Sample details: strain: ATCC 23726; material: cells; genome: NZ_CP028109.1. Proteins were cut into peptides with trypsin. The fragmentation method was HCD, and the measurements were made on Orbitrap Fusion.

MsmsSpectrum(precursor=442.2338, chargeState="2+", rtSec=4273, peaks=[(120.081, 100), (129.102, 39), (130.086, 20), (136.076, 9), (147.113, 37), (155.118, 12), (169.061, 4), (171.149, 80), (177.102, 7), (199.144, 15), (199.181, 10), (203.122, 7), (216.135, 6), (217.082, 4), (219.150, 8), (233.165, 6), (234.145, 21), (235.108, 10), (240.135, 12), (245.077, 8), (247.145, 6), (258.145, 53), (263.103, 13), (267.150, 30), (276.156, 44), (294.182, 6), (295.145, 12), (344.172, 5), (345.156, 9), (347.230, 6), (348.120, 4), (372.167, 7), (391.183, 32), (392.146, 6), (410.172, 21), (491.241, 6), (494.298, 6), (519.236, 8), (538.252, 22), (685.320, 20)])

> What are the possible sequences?
- VVFFDEK - 99%

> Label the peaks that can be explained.
y(1) at 147.113 | y(2) at 276.156 | y(3) at 391.183 | y(4) at 538.252 | y(5) at 685.320 | b(2) at 199.144 | y(1)-18 at 129.102 | y(1)-17 at 130.086 | y(2)-18 at 258.145 | a(2) at 171.149 | internal DE-28 at 217.082 | internal VF-28 at 219.150 | internal FD-28 at 235.108 | internal DE at 245.077 | internal VF at 247.145 | internal FD at 263.103 | internal FF-28 at 267.150 | internal FF at 295.145 | internal FDE at 392.146 | internal FFD at 410.172 | immonium F at 120.081

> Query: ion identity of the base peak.
That peak, m/z 120.081, is immonium F: the immonium ion of phenylalanine.